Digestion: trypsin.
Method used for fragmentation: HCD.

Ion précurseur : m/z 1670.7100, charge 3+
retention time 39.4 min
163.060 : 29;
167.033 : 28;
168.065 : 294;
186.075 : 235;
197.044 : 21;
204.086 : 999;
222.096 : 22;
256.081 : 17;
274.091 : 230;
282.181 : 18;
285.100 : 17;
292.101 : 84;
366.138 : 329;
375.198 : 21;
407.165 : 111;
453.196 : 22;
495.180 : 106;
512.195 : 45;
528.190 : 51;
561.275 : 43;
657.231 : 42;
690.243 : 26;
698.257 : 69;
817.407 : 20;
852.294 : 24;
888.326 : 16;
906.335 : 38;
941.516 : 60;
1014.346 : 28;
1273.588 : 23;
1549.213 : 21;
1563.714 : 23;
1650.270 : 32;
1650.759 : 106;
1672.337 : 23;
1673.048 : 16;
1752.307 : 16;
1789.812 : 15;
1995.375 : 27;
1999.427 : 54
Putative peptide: not identified
Precursor neutral mass: 5009.108 Da